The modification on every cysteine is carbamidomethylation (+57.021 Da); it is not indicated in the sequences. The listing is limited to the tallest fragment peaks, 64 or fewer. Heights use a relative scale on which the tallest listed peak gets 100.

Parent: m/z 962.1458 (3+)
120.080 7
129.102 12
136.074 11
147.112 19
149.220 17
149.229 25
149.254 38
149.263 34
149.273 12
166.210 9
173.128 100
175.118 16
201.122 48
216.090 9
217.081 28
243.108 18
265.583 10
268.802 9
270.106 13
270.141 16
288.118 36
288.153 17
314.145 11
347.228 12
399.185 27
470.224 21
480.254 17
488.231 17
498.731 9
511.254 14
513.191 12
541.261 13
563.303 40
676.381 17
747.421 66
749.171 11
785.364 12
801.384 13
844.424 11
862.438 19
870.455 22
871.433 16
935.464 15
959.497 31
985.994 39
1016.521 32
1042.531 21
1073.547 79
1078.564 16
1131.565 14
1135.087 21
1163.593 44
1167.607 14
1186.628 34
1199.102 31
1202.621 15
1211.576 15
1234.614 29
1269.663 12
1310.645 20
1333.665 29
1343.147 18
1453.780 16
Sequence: SLSEAAGNAITGASHAIM(+15.99)IGGPDAISETVK
Reliability: 98%
Modified residues: oxidation on M18
Error: -4.4 ppm
Intensity explained: 73%
Bonds covered: 21 of 29
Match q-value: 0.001
Taxon: Methanococcus maripaludis
Neutral mass: 2883.416 Da
Residues the ladder does not order: S1-L2, N8-A9, G12-A13, S14-I17, S26-E27, T28-V29
Peaks accounted for: 129.102: y1-H2O, 147.112: y1, 173.128: a2, 201.122: b2, 217.081: SE internal, 243.108: AGN internal, 270.106: GPD internal, 270.141: b3-H2O, 288.118: SEA internal, 288.153: b3, 314.145: AAGN internal, 347.228: y3, 399.185: b4-H2O, 470.224: b5-H2O, 480.254: y9++, 488.231: b5, 541.261: b6-H2O, 563.303: y5, 676.381: y6, 747.421: y7, 801.384: b9, 862.438: y8, 871.433: y17++, 935.464: y19++, 959.497: y9, 985.994: y20++, 1016.521: y10, 1042.531: y21++, 1073.547: y11, 1135.087: y23++, 1163.593: y24++, 1186.628: y12, 1199.102: y25++, 1202.621: y26-CH4SO++, 1234.614: y26++, 1269.663: y13-CH4SO, 1333.665: y13, 1453.780: y15-CH4SO

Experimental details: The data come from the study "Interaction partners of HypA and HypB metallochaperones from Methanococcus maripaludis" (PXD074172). Organism of origin: Methanococcus maripaludis. Sample details: material: Strep-Tactin affinity-purified protein complexes. Digestion of the proteins employed trypsin. Spectrometer: Orbitrap Fusion Lumos.